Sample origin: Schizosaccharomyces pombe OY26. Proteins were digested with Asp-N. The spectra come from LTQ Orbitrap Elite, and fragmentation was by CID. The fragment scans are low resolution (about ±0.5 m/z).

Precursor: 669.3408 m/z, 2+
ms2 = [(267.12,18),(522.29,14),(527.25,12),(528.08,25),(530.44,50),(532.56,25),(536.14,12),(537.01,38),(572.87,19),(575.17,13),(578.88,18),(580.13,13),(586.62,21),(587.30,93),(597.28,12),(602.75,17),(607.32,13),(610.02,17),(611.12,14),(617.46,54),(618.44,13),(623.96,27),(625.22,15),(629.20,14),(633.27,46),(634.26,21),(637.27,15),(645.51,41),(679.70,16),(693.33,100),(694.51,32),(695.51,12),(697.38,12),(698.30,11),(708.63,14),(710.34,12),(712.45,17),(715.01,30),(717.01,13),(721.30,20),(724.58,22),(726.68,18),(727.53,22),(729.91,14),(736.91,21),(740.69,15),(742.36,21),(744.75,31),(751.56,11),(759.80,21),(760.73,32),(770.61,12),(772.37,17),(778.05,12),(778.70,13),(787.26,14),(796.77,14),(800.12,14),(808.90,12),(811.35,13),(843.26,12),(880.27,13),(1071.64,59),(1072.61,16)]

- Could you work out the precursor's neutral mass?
  1336.667 Da = 2 × (m/z − 1.00728).

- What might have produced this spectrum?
  DLRFIPDDVTF
Assignment confidence: 0.99
Close rivals: none in contention

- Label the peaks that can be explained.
  267.12	y2
693.33	y6
532.56	b4
645.51	b5
742.36	b6
1071.64	b9
724.58	b6-H2O
694.51	y6 M+1
1072.61	b9 M+1

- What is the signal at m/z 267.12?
  m/z 267.12 represents y2, namely the last 2 residues (TF), charge 1+.

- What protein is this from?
  Pre-rRNA-processing protein esf1 (esf1, O74828), residues 329 to 339.

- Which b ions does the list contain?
  b4, b5, b6 and b9.

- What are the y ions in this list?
  y2 and y6.